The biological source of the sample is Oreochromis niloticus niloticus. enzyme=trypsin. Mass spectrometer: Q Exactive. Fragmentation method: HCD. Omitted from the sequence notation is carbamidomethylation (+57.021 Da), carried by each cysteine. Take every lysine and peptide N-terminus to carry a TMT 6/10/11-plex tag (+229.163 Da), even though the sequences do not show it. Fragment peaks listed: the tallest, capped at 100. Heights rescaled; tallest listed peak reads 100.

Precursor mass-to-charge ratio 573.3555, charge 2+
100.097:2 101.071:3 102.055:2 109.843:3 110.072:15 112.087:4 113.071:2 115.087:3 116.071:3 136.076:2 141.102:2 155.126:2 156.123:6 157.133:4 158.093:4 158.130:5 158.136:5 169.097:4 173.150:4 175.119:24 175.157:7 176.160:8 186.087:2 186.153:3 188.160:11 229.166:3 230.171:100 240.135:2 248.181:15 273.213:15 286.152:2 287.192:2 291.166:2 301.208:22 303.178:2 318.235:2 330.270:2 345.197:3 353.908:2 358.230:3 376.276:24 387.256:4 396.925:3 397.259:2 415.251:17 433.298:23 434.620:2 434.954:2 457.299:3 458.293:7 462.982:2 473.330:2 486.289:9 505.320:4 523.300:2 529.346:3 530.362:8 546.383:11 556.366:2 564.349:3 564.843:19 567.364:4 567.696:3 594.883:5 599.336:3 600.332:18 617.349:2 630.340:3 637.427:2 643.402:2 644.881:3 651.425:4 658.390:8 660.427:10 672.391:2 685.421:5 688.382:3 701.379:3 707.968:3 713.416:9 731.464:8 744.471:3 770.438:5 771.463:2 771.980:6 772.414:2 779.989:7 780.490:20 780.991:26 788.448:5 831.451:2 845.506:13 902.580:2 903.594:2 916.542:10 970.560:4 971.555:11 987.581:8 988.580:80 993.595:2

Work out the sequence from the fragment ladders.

Precursor at m/z 573.3555 and 2+, hence neutral mass 1144.696 Da.

y series read C-terminus first; origin at water plus a proton (19.018):
y1 376.276: +357.258 = K(+229.16)
y2 433.298: +57.022 = G
y3 546.383: +113.085 = L/I
y4 660.427: +114.044 = N
y5 731.464: +71.037 = A
y6 845.506: +114.042 = N
The gap from the last y ion to the whole peptide (MH+) is 300.20, which corresponds to A with the terminal +229.16

b ions: N-terminus first, starting mass one proton (1.007):
b1 301.208: +300.201 = A with the terminal +229.16
b2 415.251: +114.043 = N
b3 486.289: +71.038 = A
b4 600.332: +114.043 = N
b5 713.416: +113.084 = L/I
b6 770.438: +57.022 = G
Difference between MH+ less water and the last b ion: 357.26 = K(+229.16)

Calculated mass 1144.697 Da; matched peptide ANANLGK. The ladders do not distinguish L from I.

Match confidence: very strong
Assigned peaks:
* 376.276 = y1 +K
* 433.298 = y2 +G
* 546.383 = y3 +L
* 660.427 = y4 +N
* 731.464 = y5 +A
* 845.506 = y6 +N
* 301.208 = b1 +A
* 415.251 = b2 +N
* 486.289 = b3 +A
* 600.332 = b4 +N
* 713.416 = b5 +L
* 770.438 = b6 +G
* 643.402 = y4-NH3
* 273.213 = a1
* 387.256 = a2
* 458.293 = a3
* 685.421 = a5
* 564.349 = parent-H2O++
* 564.843 = parent-NH3++
* 230.171 = whole tag